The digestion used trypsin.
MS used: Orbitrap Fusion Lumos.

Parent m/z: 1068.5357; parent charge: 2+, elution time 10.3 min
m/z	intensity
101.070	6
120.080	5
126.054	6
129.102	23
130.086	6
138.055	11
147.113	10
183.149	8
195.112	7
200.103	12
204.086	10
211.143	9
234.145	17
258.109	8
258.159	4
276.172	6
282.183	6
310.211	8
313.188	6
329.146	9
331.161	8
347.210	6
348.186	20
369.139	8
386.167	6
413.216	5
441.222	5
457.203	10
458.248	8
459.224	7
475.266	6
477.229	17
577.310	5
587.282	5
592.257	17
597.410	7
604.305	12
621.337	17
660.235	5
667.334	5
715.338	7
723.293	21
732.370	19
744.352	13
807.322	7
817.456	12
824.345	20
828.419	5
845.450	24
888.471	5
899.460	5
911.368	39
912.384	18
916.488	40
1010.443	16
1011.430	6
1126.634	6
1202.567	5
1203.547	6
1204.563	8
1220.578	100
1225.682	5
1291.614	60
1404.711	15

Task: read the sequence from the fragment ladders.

The precursor is at m/z 1068.5357, its charge is 2+, and its neutral mass is 2135.057 Da.

The y ions, taken from the C-terminus, build up from water plus a proton (19.018):
y1 147.113: +128.095 = K
y2 234.145: +87.032 = S
y3 348.186: +114.041 = N
y4 477.229: +129.043 = E
y5 592.257: +115.028 = D
y6 723.293: +131.036 = M
y7 824.345: +101.052 = T
y8 911.368: +87.023 = S
y9 1010.443: +99.075 = V
y11 1220.578: +210.135 = a gap that fits L/I + P (order open)
y12 1291.614: +71.036 = A
y13 1404.711: +113.097 = L/I
End of the y ladder to MH+: 731.35 = a stretch of undetermined residues

b series (read from the N-terminus; start 1.007, a proton):
b2 276.172: +275.165 = a gap that fits F + K (order open)
b3 347.210: +71.038 = A
b4 475.266: +128.056 = Q
b5 604.305: +129.039 = E
b6 732.370: +128.065 = Q
b7 845.450: +113.080 = L/I
b8 916.488: +71.038 = A
b10 1126.634: +210.146 = a gap that fits L/I + P (order open)

These steps get as far as <gap 275.165>AQEQLA<gap 210.146>VSTMDENSK, leaving the gaps open. Leu and Ile weigh the same, so both are written L.

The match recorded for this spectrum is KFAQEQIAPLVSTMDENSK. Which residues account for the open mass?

275.165: KF, 275.163 by calculation
210.146: PL, 210.137 by calculation
The whole peptide comes to 2135.057 Da, against 2135.057 measured.

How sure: 0.99
Peak annotations:
Q immonium	101.070
F immonium	120.080
y1-H2O+	129.102
y1-NH3+	130.086
y1+	147.113
int(PL-CO)	183.149
int(AQ)	200.103
int(PL)	211.143
y2+	234.145
int(QE)	258.109
b2-H2O+	258.159
b2+	276.172
int(IAP)	282.183
int(PLV)	310.211
int(QIA)	313.188
int(AQE)	329.146
y3-NH3+	331.161
b3+	347.210
y3+	348.186
int(QEQ)	386.167
int(AQEQ)	457.203
y4-H2O+	459.224
b4+	475.266
y4+	477.229
b5-NH3+	587.282
y5+	592.257
b5+	604.305
b6-NH3+	715.338
y6+	723.293
b6+	732.370
y7-NH3+	807.322
a7+	817.456
y7+	824.345
b7-NH3+	828.419
b7+	845.450
b8-NH3+	899.460
y8+	911.368
b8+	916.488
y9+	1010.443
b10+	1126.634
y11-H2O+	1202.567
y11-NH3+	1203.547
y11+	1220.578
b11+	1225.682
y12+	1291.614
y13+	1404.711